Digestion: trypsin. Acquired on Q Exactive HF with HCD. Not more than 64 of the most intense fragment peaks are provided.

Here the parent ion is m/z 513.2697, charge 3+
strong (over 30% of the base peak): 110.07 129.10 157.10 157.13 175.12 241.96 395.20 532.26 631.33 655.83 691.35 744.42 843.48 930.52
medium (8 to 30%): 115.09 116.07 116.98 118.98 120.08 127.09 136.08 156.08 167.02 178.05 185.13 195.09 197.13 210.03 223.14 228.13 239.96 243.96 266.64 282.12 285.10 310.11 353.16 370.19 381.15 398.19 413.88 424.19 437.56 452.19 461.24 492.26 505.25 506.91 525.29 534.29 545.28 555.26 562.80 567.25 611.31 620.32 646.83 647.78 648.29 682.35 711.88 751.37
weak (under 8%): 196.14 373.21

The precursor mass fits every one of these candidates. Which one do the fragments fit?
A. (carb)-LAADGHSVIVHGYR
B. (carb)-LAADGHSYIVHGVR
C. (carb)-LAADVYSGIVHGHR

Option A. Matched b and y ions by option: 16 for A, 11 for B and 8 for C.

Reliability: 90%
Peak assignments:
175.12  y1
395.20  y3
532.26  y4
266.64  y4²⁺
631.33  y5
744.42  y6
843.48  y7
930.52  y8
534.29  y9²⁺
562.80  y10²⁺
620.32  y11²⁺
413.88  y11³⁺
655.83  y12²⁺
437.56  y12³⁺
691.35  y13²⁺
461.24  y13³⁺
157.10  b1
228.13  b2
682.35  b13²⁺
525.29  y9-H2O²⁺
611.31  y11-H2O²⁺
646.83  y12-H2O²⁺
129.10  a1
195.09  GH internal
282.12  GHS internal
310.11  DGH internal
381.15  ADGH internal
110.07  imm(H)
136.08  imm(Y)